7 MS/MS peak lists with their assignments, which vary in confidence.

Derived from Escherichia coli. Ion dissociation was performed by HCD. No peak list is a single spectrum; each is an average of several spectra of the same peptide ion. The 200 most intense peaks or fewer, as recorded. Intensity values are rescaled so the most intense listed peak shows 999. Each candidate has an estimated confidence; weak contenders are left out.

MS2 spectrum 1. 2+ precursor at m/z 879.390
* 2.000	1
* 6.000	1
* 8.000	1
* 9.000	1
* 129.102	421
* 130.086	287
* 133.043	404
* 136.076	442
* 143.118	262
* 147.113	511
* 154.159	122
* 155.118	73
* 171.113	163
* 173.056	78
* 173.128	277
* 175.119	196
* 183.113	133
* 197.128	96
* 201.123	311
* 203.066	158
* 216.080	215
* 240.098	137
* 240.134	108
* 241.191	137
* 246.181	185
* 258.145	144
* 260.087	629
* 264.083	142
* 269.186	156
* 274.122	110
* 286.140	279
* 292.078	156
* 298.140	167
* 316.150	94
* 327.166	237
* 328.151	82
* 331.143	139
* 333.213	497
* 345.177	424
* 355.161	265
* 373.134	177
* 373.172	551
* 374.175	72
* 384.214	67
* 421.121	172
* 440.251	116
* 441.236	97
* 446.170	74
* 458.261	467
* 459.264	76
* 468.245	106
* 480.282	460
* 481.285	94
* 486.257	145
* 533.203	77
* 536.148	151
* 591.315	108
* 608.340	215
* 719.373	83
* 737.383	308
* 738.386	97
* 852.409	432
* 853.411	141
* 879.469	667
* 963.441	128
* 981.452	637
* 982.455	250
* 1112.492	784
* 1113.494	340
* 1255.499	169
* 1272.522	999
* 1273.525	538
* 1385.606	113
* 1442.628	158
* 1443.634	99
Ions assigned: 129.102: y1-H2O+; 130.086: y1-NH3+; 133.043: Imm-C(cam); 143.118: int(GL-CO); 147.113: y1+; 171.113: int(GL); 173.056: int(DG); 173.128: a2+; 183.113: b2-H2O+; 201.123: b2+; 203.066: int(SD); 246.181: y2+; 260.087: int(SDG); 264.083: int(C(+57.02)M-CO); 274.122: int(LC(+57.02)); 286.140: int(DGL); 292.078: int(C(+57.02)M); 298.140: b3-H2O+; 316.150: b3+; 331.143: int(GLC(+57.02)); 333.213: y3+; 345.177: a4+; 355.161: b4-H2O+; 373.134: int(DEQ); 373.172: b4+; 374.175: b4+ iso1; 421.121: int(C(+57.02)ME); 446.170: int(DGLC(+57.02)); 458.261: a5+; 459.264: a5+ iso1; 468.245: b5-H2O+; 480.282: y4+; 481.285: y4+ iso1; 486.257: b5+; 536.148: int(C(+57.02)MED); 591.315: y5-NH3+; 608.340: y5+; 719.373: y6-H2O+; 737.383: y6+; 738.386: y6+ iso1; 852.409: y7+; 853.411: y7+ iso1; 963.441: y8-H2O+; 981.452: y8+; 982.455: y8+ iso1; 1112.492: y9+; 1113.494: y9+ iso1; 1255.499: y10-NH3+; 1272.522: y10+; 1273.525: y10+ iso1; 1385.606: y11+; 1442.628: y12+; 1443.634: y12+ iso1
Peptide: LSDGLC(+57.02)MEDEQFSVK - 0.99

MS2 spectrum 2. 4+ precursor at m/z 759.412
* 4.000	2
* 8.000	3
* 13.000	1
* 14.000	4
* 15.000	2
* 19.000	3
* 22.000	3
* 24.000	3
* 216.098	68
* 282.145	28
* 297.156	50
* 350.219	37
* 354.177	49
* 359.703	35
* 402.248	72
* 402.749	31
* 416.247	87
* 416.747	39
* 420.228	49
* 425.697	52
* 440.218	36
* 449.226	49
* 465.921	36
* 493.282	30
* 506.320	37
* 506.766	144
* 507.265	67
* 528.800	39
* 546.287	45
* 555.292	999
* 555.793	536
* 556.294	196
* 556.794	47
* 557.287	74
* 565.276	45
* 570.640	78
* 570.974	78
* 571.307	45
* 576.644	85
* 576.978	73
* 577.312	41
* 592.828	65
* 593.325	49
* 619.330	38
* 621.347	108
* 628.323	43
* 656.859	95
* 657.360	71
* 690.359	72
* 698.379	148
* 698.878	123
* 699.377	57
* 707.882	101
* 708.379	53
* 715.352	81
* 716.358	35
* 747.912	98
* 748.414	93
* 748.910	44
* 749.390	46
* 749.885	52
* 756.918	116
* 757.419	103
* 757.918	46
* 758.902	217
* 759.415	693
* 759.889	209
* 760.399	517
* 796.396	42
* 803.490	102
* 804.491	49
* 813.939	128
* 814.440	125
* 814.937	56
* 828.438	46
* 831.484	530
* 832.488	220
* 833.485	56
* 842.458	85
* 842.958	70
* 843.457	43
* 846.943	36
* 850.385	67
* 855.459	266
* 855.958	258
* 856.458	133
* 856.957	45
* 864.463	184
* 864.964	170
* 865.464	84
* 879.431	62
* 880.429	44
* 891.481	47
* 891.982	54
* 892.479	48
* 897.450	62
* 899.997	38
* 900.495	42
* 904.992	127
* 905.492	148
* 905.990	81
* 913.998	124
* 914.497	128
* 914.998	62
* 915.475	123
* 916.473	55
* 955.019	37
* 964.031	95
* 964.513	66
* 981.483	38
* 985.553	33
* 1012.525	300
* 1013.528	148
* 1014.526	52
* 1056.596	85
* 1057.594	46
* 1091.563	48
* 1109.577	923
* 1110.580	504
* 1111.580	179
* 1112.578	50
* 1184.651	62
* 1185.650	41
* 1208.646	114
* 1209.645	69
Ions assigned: 216.098: int(NT); 282.145: int(PPS); 350.219: b3+; 354.177: int(PGAQ); 359.703: b6++; 416.247: b7++; 416.747: b7++ iso1; 420.228: y3+; 493.282: b9++; 506.320: b4+; 506.766: y9++; 507.265: y9++ iso1; 528.800: b10++; 546.287: y10-H2O++; 555.292: y10++; 555.793: y10++ iso1; 556.294: y10++ iso2; 556.794: y10++ iso3; 557.287: y4+; 576.644: b16+++; 576.978: b16+++ iso1; 577.312: b16+++ iso2; 592.828: b11++; 593.325: b11++ iso1; 621.347: b5+; 628.323: y5+; 656.859: b12++; 657.360: b12++ iso1; 698.379: b13-H2O++; 698.878: b13-H2O++ iso1; 699.377: b13-H2O++ iso2; 715.352: y6+; 716.358: y6+ iso1; 747.912: b14-H2O++; 748.414: b14-H2O++ iso1; 748.910: b14-H2O++ iso2; 756.918: b14++; 757.419: b14++ iso1; 757.918: b14++ iso2; 759.415: p++++; 803.490: a7+; 804.491: a7+ iso1; 813.939: b15++; 814.440: b15++ iso1; 814.937: b15++ iso2; 828.438: y7+; 831.484: b7+; 832.488: b7+ iso1; 833.485: b7+ iso2; 855.459: b16-H2O++; 855.958: b16-H2O++ iso1; 856.458: b16-H2O++ iso2; 856.957: b16-H2O++ iso3; 864.463: b16++; 864.964: b16++ iso1; 865.464: b16++ iso2; 904.992: b17-H2O++; 905.492: b17-H2O++ iso1; 905.990: b17-H2O++ iso2; 913.998: b17++; 914.497: b17++ iso1; 914.998: b17++ iso2; 915.475: y8+; 916.473: y8+ iso1; 955.019: b18-NH3++; 985.553: b9+; 1012.525: y9+; 1013.528: y9+ iso1; 1014.526: y9+ iso2; 1056.596: b10+; 1057.594: b10+ iso1; 1091.563: y10-H2O+; 1109.577: y10+; 1110.580: y10+ iso1; 1111.580: y10+ iso2; 1112.578: y10+ iso3; 1184.651: b11+; 1185.650: b11+ iso1; 1208.646: y11+; 1209.645: y11+ iso1
Peptide: LVHRDPLPGAQQTVNTVVPPSLSAHC(+57.02)LK - 0.99

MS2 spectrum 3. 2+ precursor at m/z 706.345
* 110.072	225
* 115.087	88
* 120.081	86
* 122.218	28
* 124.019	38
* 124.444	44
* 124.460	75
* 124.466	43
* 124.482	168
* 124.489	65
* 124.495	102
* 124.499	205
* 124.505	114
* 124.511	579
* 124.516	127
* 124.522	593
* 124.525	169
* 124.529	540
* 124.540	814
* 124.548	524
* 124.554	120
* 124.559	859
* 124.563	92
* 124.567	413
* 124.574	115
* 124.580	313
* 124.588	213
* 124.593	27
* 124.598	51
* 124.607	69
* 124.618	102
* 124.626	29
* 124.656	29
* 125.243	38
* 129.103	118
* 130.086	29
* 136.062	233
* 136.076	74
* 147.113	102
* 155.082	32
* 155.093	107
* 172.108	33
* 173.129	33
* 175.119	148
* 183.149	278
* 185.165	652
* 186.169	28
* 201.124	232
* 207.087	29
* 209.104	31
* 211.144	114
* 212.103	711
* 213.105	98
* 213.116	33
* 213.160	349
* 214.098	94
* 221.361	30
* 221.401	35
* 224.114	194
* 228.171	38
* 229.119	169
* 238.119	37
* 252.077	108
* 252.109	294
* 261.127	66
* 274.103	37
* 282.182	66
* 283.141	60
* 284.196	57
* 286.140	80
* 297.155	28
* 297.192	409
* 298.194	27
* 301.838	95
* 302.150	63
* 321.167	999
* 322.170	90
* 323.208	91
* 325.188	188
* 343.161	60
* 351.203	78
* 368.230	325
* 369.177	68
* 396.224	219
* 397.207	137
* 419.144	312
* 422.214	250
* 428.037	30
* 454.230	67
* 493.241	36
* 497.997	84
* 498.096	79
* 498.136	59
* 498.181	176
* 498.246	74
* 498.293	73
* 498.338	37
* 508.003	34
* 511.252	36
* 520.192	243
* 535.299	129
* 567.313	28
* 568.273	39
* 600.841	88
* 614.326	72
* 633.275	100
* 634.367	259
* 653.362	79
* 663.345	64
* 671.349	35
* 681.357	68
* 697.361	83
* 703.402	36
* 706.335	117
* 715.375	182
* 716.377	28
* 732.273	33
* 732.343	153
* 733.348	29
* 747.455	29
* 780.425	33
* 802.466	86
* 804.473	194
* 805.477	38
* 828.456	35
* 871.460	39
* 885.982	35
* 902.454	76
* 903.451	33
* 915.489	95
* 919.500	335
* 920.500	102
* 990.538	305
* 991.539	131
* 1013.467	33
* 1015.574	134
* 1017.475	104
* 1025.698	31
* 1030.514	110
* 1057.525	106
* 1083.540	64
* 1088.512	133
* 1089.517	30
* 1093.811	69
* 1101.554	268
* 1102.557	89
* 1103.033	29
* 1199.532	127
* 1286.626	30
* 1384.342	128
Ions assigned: 175.119: y1+; 185.165: a2+; 186.169: a2+ iso1; 213.160: b2+; 284.196: b3+; 286.140: y2-H2O+; 498.246: y8-H2O++; 614.326: y5-H3PO4+; 697.361: p-H2O++; 706.335: p++; 715.375: y6-H3PO4+; 716.377: y6-H3PO4+ iso1; 828.456: y7-H3PO4+; 915.489: y8-H3PO4+; 1013.467: y8+; 1030.514: y9-H3PO4+; 1101.554: y10-H3PO4+; 1102.557: y10-H3PO4+ iso1; 1199.532: y10+
Peptide: LVADSITS(+79.97)QLER - 0.65; else LVADSIT(+79.97)SQLER - 0.25

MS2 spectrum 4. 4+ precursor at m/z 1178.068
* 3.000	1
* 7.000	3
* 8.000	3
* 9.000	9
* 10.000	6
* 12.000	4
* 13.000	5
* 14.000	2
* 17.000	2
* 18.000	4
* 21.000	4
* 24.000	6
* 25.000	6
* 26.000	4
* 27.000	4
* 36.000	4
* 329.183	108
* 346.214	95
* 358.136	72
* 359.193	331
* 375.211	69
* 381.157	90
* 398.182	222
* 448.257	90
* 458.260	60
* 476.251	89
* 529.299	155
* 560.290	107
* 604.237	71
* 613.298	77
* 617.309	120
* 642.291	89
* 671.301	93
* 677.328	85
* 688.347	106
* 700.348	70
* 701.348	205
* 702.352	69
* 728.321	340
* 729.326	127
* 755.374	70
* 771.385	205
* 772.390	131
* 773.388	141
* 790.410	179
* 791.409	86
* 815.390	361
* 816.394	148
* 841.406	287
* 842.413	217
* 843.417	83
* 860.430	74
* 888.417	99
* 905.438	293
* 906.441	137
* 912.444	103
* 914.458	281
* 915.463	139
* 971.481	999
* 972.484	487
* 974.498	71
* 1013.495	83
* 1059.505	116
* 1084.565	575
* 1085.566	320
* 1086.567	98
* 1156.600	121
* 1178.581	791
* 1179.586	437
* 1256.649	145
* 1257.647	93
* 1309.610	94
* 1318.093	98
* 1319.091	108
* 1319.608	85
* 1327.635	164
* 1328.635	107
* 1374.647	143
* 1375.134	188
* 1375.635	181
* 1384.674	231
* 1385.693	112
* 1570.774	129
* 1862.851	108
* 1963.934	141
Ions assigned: 329.183: b3+; 358.136: int(NGDA); 359.193: y3+; 448.257: a4+; 458.260: y4+; 476.251: b4+; 529.299: y5+; 560.290: int(PYIW); 604.237: int(PNNDY); 617.309: int(PYIWG); 677.328: b6+; 688.347: int(PYIWGA); 701.348: y7+; 702.352: y7+ iso1; 773.388: b7-NH3+; 790.410: b7+; 791.409: b7+ iso1; 815.390: y8+; 816.394: y8+ iso1; 888.417: b8-NH3+; 905.438: b8+; 906.441: b8+ iso1; 914.458: y9+; 915.463: y9+ iso1; 971.481: y10+; 972.484: y10+ iso1; 1084.565: y11+; 1085.566: y11+ iso1; 1086.567: y11+ iso2; 1256.649: y13+; 1257.647: y13+ iso1; 1318.093: b23-H2O++; 1374.647: b24-H2O++; 1375.134: b24-H2O++ iso1; 1375.635: b24-H2O++ iso2
Peptide: LTNFSNLDPDMLNKPFDPNNDYSIPYIWGATAIGVNGDAVDPK - 0.90

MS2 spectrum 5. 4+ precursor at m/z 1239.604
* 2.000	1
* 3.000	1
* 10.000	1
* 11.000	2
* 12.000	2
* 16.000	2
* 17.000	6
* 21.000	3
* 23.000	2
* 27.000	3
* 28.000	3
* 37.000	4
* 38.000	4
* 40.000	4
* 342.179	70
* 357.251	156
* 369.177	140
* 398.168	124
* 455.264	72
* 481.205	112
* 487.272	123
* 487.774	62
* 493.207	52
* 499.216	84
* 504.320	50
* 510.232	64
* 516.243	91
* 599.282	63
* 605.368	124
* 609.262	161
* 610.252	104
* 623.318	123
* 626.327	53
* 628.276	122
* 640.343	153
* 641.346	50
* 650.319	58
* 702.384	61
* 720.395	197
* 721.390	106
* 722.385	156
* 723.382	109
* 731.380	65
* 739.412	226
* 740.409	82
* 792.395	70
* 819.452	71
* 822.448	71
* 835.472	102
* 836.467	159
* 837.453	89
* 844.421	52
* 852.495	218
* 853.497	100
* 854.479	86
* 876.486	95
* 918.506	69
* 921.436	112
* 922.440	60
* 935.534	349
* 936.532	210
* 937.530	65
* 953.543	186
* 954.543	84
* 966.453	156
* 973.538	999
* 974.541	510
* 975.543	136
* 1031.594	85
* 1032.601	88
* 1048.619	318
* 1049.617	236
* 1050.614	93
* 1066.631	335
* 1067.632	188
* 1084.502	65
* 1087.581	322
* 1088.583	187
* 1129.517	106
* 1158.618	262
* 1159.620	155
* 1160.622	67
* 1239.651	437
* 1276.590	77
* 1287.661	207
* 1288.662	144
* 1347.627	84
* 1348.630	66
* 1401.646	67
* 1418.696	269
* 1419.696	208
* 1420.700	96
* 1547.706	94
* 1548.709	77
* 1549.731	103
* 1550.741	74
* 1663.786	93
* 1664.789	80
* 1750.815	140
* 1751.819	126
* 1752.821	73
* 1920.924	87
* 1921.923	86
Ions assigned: 342.179: int(NQV); 357.251: y3+; 369.177: int(PGVD); 398.168: int(PEGN); 455.264: int(NQVI); 487.272: y9++; 487.774: y9++ iso1; 499.216: int(PEGNT); 504.320: y4+; 605.368: y5+; 623.318: b6-NH3+; 640.343: b6+; 641.346: b6+ iso1; 650.319: int(PLEYF); 702.384: y6-H2O+; 720.395: y6+; 721.390: y6+ iso1; 722.385: b7-NH3+; 723.382: b7-NH3+ iso1; 739.412: b7+; 740.409: b7+ iso1; 835.472: b8-NH3+; 852.495: b8+; 853.497: b8+ iso1; 876.486: y8+; 935.534: b9-H2O+; 936.532: b9-H2O+ iso1; 937.530: b9-H2O+ iso2; 953.543: b9+; 954.543: b9+ iso1; 973.538: y9+; 974.541: y9+ iso1; 975.543: y9+ iso2; 1048.619: b10-H2O+; 1049.617: b10-H2O+ iso1; 1050.614: b10-H2O+ iso2; 1066.631: b10+; 1067.632: b10+ iso1; 1087.581: y10+; 1088.583: y10+ iso1; 1158.618: y11+; 1159.620: y11+ iso1; 1160.622: y11+ iso2; 1287.661: y12+; 1288.662: y12+ iso1; 1418.696: y13+; 1419.696: y13+ iso1; 1420.700: y13+ iso2; 1549.731: y14+; 1550.741: y14+ iso1; 1663.786: y15+; 1664.789: y15+ iso1; 1750.815: y16+; 1751.819: y16+ iso1; 1752.821: y16+ iso2; 1920.924: y18+; 1921.923: y18+ iso1
Peptide: LVGQNQVITIPEGNTQPLEYFAAEYQMGLSNMMEANPGVDTFLPK - 0.90

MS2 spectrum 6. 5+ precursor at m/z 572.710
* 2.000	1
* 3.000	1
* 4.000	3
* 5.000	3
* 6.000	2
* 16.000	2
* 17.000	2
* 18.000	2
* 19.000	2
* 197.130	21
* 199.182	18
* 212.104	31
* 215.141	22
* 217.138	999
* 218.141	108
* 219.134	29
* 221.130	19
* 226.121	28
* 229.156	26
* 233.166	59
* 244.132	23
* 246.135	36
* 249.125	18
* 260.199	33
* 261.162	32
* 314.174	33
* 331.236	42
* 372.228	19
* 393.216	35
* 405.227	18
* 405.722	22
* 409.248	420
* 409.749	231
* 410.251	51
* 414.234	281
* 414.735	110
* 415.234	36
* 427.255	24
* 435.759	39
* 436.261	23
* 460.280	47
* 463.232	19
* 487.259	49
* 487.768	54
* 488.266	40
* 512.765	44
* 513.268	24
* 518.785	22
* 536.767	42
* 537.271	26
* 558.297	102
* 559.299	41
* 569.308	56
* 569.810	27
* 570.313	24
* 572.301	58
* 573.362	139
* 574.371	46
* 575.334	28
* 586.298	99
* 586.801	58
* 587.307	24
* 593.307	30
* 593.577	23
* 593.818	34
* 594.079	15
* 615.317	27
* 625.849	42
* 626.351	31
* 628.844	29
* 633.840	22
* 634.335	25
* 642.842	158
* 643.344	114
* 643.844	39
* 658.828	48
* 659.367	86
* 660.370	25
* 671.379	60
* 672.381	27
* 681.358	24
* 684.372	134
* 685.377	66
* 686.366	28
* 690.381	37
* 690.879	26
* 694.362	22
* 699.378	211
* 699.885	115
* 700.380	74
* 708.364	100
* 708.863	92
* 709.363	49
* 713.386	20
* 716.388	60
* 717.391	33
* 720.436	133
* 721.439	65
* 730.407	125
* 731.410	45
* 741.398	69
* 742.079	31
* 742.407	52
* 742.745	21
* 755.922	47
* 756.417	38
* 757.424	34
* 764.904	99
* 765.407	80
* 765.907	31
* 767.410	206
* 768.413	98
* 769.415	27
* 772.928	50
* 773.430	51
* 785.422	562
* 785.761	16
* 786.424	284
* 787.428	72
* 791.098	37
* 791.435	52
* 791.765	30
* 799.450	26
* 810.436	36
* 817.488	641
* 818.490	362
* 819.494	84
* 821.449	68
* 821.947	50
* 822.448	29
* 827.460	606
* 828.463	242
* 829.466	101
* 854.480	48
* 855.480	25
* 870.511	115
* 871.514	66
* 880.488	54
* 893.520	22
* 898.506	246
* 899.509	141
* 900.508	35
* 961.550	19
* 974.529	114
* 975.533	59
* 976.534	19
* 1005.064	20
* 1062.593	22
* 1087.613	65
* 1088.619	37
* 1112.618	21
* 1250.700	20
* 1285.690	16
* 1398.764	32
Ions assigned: 217.138: a2+; 218.141: a2+ iso1; 372.228: y3+; 405.722: y7-NH3++; 414.234: y7++; 414.735: y7++ iso1; 415.234: y7++ iso2; 487.768: y8++; 488.266: y8++ iso1; 513.268: int(MRPQ); 569.308: p-NH3^5; 659.367: y5+; 660.370: y5+ iso1; 681.358: int(PAMRPQ); 713.386: y6-NH3+; 730.407: y6+; 731.410: y6+ iso1; 742.079: y19+++; 742.407: y19+++ iso1; 742.745: y19+++ iso2; 791.098: y20+++; 791.435: y20+++ iso1; 791.765: y20+++ iso2; 810.436: y7-NH3+; 827.460: y7+; 828.463: y7+ iso1; 829.466: y7+ iso2; 961.550: y16++; 974.529: y8+; 975.533: y8+ iso1; 976.534: y8+ iso2; 1005.064: y17++; 1087.613: y9+; 1088.619: y9+ iso1; 1112.618: y19++
Peptide: MIMLFTNSHTIRDVILFPAMRPQK - 0.90

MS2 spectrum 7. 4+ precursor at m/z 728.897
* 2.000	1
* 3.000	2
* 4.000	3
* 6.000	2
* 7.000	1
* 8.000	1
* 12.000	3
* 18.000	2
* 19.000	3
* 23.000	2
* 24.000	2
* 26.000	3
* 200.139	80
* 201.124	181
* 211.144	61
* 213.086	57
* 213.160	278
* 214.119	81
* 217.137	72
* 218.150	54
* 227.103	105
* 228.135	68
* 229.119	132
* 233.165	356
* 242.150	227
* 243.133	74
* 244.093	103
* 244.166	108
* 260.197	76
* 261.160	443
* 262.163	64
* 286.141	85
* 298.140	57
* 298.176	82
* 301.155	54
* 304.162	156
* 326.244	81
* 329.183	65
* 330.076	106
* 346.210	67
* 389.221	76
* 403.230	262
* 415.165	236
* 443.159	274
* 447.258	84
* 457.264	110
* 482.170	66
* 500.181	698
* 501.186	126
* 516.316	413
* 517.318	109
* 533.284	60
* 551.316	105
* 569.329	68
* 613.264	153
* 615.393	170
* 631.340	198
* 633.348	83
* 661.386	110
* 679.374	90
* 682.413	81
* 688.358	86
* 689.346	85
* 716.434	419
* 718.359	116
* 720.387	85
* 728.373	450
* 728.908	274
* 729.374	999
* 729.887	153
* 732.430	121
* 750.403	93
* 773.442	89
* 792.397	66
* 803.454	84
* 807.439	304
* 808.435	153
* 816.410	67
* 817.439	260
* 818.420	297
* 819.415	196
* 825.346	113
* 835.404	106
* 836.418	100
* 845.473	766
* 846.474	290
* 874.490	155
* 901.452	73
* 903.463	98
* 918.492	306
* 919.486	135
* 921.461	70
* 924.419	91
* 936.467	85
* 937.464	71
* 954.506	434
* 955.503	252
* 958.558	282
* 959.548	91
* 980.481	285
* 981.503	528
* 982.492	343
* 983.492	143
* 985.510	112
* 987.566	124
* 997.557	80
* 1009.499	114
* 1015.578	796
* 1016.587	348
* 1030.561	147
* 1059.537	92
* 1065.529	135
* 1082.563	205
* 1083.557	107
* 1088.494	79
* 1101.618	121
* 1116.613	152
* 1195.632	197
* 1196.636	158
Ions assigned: 200.139: y2-H2O+; 201.124: y2-NH3+; 213.160: b2+; 218.150: y2+; 326.244: b3+; 329.183: y4-NH3+; 346.210: y4+; 447.258: y5+; 551.316: b6-H2O+; 569.329: b6+; 661.386: y7+; 682.413: b7+; 732.430: y8+; 750.403: y15-H2O++; 803.454: y9+; 901.452: y10-NH3+; 918.492: y10+; 919.486: y10+ iso1; 1059.537: y21++; 1082.563: b21-NH3++
Peptide: LVLADGLIDASAQKPEM(+15.99)IIDAATLTGAAK - 0.90